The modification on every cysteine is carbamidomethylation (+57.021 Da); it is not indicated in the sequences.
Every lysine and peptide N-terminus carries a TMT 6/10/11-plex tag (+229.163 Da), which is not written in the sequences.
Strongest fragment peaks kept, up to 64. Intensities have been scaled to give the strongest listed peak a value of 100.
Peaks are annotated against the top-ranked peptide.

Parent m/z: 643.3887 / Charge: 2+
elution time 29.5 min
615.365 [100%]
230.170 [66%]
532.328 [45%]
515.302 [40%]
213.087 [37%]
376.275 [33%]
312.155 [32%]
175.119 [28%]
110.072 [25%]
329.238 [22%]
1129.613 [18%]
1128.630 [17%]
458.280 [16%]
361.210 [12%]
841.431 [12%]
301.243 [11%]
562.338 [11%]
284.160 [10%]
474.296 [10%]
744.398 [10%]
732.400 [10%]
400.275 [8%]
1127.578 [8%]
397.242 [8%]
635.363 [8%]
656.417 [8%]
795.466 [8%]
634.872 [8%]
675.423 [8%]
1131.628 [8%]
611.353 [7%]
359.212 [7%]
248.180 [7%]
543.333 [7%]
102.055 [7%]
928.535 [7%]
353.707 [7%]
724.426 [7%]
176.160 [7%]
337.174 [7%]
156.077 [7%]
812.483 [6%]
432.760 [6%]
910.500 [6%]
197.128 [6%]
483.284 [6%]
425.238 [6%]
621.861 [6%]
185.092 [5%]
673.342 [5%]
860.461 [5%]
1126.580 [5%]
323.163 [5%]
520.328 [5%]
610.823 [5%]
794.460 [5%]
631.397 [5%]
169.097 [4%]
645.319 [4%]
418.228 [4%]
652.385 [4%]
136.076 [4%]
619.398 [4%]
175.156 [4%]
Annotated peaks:
* 376.275 = y1 +K
* 562.338 = y3 +AD
* 675.423 = y4 +L
* 812.483 = y5 +H
* 361.210 = b1 +M
* 474.296 = b2 +L
* 611.353 = b3 +H
* 795.466 = b5 +LA
* 910.500 = b6 +D
* 634.872 = prec-NH3 2+
* 110.072 = H immonium
* 230.170 = tag ion
Candidate peptides: {"MLHLADK": "99%"}
Elemental formula: C52[13C]8H102N12[15N]2O14S
Precursor mass error: -0.1 ppm
Share of listed intensity explained: 24%
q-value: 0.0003

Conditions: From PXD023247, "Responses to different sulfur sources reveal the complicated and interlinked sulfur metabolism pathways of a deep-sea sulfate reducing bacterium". The sample derives from Oceanidesulfovibrio marinus. Sample details: run type: fraction series; strain: CS1; material: cells. The digestion used trypsin. Acquisition details: instrument Q Exactive Plus, fragmentation HCD.